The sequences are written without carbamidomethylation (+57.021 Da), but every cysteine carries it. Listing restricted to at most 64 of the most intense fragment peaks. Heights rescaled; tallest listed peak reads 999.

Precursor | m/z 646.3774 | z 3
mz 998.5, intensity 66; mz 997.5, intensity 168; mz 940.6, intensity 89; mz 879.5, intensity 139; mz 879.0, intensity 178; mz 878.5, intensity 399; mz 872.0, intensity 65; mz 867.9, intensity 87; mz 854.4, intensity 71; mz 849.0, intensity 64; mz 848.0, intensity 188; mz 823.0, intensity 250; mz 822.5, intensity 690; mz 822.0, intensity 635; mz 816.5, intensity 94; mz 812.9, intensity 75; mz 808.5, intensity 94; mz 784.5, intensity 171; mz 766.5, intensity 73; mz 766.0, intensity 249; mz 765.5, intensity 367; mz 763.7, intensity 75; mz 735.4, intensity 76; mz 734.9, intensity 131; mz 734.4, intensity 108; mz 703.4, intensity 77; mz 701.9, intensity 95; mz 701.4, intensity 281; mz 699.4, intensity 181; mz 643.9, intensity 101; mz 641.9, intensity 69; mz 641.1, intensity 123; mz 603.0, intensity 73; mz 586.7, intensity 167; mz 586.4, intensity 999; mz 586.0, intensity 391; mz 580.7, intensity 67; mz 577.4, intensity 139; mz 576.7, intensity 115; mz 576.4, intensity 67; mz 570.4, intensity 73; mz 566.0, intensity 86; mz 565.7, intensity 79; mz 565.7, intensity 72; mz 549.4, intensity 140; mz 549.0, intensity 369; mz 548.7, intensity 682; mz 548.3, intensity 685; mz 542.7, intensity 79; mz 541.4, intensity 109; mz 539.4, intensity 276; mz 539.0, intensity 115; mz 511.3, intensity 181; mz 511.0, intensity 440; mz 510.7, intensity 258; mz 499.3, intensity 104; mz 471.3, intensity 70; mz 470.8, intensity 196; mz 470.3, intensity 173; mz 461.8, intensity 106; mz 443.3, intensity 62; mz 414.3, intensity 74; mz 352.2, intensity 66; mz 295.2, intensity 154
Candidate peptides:
1. LEKVATGKLPINHQIIY - firm
Modifications: none; Molecular formula: C90H149N23O24; Error: -2.2 ppm; Source protein: 26S proteasome non-ATPase regulatory subunit 7 (PSMD7, P51665); Organism: Homo sapiens; Observed mass: 1936.110 Da
Ion assignments:
  586.4 b16+++
  548.3 b15+++
  822.0 b15++
  878.5 b16++
  765.5 b14++
  701.4 b13++
  470.8 b9++
  848.0 y15++
  699.4 b7
  470.3 b4
  997.5 y8
  295.2 y2
  541.4 b5
  734.4 y13++
  461.8 b9-H2O++
  499.3 y8++
  940.6 b9
  566.0 y15+++
  414.3 b8++
  998.5 y8 iso1

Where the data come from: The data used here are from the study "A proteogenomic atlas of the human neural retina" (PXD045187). The material is from Homo sapiens. Protein digestion was performed with chymotrypsin. MS used: timsTOF Pro 2. MS2 resolution: low (0.5 m/z tolerance).